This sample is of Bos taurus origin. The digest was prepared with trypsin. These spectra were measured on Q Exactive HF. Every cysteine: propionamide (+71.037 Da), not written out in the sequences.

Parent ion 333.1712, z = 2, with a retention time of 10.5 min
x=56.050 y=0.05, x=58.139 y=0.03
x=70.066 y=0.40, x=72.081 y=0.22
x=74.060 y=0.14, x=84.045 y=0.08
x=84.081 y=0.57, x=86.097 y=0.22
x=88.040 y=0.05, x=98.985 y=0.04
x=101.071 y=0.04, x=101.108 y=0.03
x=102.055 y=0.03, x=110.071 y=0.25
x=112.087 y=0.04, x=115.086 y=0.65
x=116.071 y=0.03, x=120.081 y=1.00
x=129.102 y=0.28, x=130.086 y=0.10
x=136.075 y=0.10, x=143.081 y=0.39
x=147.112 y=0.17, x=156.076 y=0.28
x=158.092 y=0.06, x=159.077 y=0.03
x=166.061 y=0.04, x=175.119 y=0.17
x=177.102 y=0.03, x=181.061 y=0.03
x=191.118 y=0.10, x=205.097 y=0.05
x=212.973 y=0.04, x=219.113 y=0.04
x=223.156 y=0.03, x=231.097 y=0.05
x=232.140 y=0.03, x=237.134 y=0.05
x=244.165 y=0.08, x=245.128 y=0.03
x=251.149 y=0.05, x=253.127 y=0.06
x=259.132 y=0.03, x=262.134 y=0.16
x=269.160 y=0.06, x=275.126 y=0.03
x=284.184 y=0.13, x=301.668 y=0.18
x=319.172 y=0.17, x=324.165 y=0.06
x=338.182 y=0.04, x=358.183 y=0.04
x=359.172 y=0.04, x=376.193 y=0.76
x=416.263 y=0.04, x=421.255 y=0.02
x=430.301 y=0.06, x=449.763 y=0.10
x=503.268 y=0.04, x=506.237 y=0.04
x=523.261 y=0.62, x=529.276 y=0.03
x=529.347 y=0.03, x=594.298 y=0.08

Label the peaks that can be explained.
112.09: Imm-R-NH3, 115.09: a2, 120.08: Imm-F, 143.08: b2, 158.09: y1-NH3, 175.12: y1, 177.10: internal FG-CO, 191.12: internal AF-CO, 205.10: internal FG, 219.11: internal AF, 232.14: y2, 253.13: y5-H2O^2, 262.13: y5^2, 319.17: y3, 324.17: precursor-H2O^2, 358.18: y4-H2O, 376.19: y4, 506.24: y5-NH3, 523.26: y5, 594.30: y6

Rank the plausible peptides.
AAFGSGR, 99%

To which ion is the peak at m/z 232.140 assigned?
m/z 232.140 is identified as y2, representing the last 2 residues (GR), charge 1+.

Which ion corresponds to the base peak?
That peak, m/z 120.081, is Imm-F: the immonium ion of phenylalanine.